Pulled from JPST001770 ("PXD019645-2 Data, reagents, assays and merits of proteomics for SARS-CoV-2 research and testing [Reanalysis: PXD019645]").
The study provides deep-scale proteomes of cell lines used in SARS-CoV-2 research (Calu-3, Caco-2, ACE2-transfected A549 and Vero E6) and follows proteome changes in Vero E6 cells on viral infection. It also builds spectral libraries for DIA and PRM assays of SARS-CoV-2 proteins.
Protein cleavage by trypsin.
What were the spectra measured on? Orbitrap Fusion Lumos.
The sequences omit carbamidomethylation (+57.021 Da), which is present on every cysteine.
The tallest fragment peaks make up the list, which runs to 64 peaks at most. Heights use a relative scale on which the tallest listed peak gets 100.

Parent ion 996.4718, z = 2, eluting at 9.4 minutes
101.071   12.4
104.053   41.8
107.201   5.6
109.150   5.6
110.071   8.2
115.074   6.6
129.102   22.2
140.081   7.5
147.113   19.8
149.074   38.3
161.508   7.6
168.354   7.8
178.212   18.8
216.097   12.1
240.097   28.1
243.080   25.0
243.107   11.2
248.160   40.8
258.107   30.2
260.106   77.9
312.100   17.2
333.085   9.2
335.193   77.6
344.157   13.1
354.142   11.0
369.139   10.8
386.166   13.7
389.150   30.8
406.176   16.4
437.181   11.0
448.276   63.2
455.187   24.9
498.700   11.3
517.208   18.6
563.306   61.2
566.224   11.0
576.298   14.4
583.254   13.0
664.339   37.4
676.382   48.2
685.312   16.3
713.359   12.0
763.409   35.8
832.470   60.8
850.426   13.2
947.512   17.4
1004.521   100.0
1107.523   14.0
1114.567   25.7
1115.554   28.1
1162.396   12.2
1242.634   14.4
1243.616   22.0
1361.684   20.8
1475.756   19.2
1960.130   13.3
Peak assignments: y1 +K = 147.113, y2 +T = 248.160, y3 +S = 335.193, y4 +L = 448.276, y5 +D = 563.306, y6 +L = 676.382, y8 +GV = 832.470, y9 +D = 947.512, y10 +G = 1004.521, y13 +TQQ = 1361.684, y14 +N = 1475.756, b2 +MQ = 260.106, b3 +E = 389.150, b4 +Q = 517.208, y1-H2O = 129.102, y11-H2O = 1114.567, y11-NH3 = 1115.554, y12-H2O = 1242.634, y12-NH3 = 1243.616, b2-NH3 = 243.080, NT internal = 216.097, QE-H2O internal = 240.097, QN internal = 243.107, QE internal = 258.107, QNT internal = 344.157, QEQ internal = 386.166, imm. Q = 101.071, imm. M = 104.053
Candidate peptides:
* MQEQNTQQGDGVLDLSTK, 99%
Modifications: none; Formula: C80H134N24O33S; Theoretical neutral mass: 1990.9266 Da; Error: +1.2 ppm; Matched intensity: 70%; Bond coverage: 13 of 17; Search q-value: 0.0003; Measured neutral mass: 1990.929 Da; Order not fixed by the main ion series: M1-Q2, T6-Q8, G11-V12